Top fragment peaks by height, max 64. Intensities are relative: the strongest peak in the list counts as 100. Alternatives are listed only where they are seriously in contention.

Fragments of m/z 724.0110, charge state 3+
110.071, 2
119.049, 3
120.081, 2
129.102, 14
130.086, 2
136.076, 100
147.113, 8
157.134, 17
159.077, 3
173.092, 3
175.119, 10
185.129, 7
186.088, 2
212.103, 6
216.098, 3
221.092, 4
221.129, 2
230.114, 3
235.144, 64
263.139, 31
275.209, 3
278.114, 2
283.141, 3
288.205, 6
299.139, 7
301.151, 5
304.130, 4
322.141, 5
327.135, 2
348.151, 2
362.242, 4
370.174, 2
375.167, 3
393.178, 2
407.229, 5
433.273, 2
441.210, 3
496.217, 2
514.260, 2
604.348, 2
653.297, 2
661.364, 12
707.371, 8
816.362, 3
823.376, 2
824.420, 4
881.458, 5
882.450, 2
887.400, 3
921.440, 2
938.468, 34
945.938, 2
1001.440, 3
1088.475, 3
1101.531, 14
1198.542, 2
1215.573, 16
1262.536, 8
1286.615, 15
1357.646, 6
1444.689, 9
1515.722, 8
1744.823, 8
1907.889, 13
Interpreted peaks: {"y1 +K": 147.113, "y2 +K": 275.209, "y3 +S": 362.242, "y4 +A": 433.273, "y6 +GN": 604.348, "y7 +G": 661.364, "y8 +Y": 824.420, "y9 +G": 881.458, "y10 +G": 938.468, "y11 +Y": 1101.531, "y12 +N": 1215.573, "y13 +A": 1286.615, "y14 +A": 1357.646, "y15 +S": 1444.689, "y16 +A": 1515.722, "y19 +GTA": 1744.823, "y20 +Y": 1907.889, "b2 +VY": 263.139, "y1-H2O": 129.102, "y1-NH3": 130.086, "y10-NH3": 921.440, "y12-NH3": 1198.542, "y20-NH3++": 945.938, "a2": 235.144, "int. GT": 159.077, "int. TA": 173.092, "int. AN": 186.088, "int. GTA-H2O": 212.103, "int. YG": 221.092, "int. GTA": 230.114, "int. NY": 278.114, "int. YY-CO": 299.139, "int. GTAA": 301.151, "int. YGT-H2O": 304.130, "int. YGT": 322.141, "int. YY": 327.135, "int. YGTA": 393.178, "Imm-Y": 136.076}
Interpretation: VYYGTAASAANYGGYGGNASKK
How sure: high, 99%
Next best: none
Formula: C96H140N26O32 | Calculated mass: 2169.0127 Da | Matched intensity: 80% | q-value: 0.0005 | From protein: PsbP C-terminal domain-containing protein (LOC100843794, I1I8E7) | Species: Brachypodium distachyon | Precursor neutral mass: 2169.011 Da

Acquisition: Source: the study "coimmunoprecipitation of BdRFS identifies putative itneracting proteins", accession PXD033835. Taxon: Brachypodium distachyon. The sample: material: leaf; health: healthy; extract: co-immunoprecipitation eluate, in-gel trypsin digest. The protease used was trypsin. Spectra were acquired on Q Exactive HF. Fragment m/z values are singly charged equivalents where a charge could be assigned, and as recorded otherwise.